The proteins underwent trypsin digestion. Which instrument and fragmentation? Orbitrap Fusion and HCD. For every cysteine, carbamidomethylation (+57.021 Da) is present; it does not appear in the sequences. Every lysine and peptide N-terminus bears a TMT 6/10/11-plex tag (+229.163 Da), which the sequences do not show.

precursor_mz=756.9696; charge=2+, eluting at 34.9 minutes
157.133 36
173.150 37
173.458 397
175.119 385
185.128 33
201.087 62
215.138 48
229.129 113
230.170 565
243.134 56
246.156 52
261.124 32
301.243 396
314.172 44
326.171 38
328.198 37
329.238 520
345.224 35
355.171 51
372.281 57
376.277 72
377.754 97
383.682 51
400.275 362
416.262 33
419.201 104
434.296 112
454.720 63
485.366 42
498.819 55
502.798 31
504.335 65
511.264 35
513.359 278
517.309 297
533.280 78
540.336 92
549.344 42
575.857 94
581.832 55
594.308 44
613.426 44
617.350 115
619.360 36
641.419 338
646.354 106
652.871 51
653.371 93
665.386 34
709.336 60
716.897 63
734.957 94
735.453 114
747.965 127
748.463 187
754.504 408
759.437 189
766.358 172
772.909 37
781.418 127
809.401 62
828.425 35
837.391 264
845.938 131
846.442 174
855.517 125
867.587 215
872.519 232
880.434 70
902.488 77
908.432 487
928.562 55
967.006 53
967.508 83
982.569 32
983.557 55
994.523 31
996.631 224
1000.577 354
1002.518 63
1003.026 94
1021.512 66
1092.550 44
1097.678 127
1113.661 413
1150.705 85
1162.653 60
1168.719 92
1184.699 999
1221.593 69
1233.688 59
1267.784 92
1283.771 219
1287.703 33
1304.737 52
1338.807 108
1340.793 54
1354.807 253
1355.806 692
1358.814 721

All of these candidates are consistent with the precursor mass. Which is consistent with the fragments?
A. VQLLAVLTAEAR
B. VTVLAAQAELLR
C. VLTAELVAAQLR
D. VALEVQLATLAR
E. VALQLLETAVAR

E, which is VALQLLETAVAR. The number of matched b and y ions is 8 for A, 4 for B, 6 for C, 10 for D and 21 for E.

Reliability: near certain, 99%
Ion assignments:
- AL-CO internal, 157.133
- y1, 175.119
- AL internal, 185.128
- LE-CO internal, 215.138
- y2-NH3, 229.129
- cleaved tag, 230.170
- LE internal, 243.134
- y2, 246.156
- a1, 301.243
- y3-NH3, 328.198
- b1, 329.238
- y3, 345.224
- a2, 372.281
- b2, 400.275
- y4, 416.262
- a3, 485.366
- b3, 513.359
- y5, 517.309
- a4, 613.426
- b4, 641.419
- y6, 646.354
- precursor-H2O++, 747.965
- precursor-NH3++, 748.463
- b5, 754.504
- y7, 759.437
- b6, 867.587
- y8, 872.519
- y9-H2O, 982.569
- y9-NH3, 983.557
- b7, 996.631
- y9, 1000.577
- b8, 1097.678
- y10, 1113.661
- b9-H2O, 1150.705
- b9, 1168.719
- y11, 1184.699
- b10, 1267.784
Likely also present: YSNDGAALAELEEQAASANKPNFR (4+, m/z 756.89): y4 533.280, b3 594.308, b4 709.336, b5 766.358, b6 837.391, b7 908.432, b8 1021.512, b9 1092.550, y8 1162.653, b10 1221.593, y9 1233.688